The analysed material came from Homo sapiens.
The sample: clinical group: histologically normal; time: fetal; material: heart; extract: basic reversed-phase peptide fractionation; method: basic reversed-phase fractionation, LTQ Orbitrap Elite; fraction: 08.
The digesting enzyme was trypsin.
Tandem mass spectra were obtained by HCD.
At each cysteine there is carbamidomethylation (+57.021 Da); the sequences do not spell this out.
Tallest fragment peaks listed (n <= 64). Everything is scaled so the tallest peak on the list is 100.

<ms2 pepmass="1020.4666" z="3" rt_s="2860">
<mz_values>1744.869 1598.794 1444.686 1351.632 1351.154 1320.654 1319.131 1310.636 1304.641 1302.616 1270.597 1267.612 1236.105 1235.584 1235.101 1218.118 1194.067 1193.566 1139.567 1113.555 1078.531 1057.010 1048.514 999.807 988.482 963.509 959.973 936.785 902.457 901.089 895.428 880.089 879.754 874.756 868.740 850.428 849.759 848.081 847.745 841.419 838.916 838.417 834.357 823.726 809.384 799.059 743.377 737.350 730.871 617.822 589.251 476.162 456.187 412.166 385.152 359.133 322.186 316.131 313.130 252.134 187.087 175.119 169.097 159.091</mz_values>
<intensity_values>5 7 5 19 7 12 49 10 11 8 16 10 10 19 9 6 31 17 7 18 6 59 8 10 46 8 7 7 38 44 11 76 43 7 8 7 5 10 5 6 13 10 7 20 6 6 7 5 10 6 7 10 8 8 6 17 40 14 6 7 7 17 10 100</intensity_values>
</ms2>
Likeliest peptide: DGWPAM(ox)CIHGDKSQPERDWVLNEFR - 99%
Elemental formula: C133H195N39O41S2; Error: -1.1 ppm; Bond coverage: 15 of 24; Taxon: Homo sapiens; Precursor neutral mass: 3058.378 Da; Order taken from the database: D1-W3, A5-M6, S13-Q14, P15-E16, W19-E23
Matched peaks:
y1 175.12
y2 322.19
y7 963.51
y8 1078.53
y9++ 617.82
y11++ 730.87
y13++ 838.42
y14++ 902.46
y15++ 959.97
y16++ 988.48
y17++ 1057.01
y18++ 1113.56
y19++ 1193.57
y21++ 1302.62
y22++ 1351.15
y22+++ 901.09
b3 359.13
b4 456.19
y17-NH3++ 1048.51
y22-CH4SO++ 1319.13
internal PA 169.10
internal PAM(ox) 316.13
internal PAM(ox)C 476.16
internal PAM(ox)CI 589.25
Imm-W 159.09
y13++ 13C 838.92
y19++ 13C 1194.07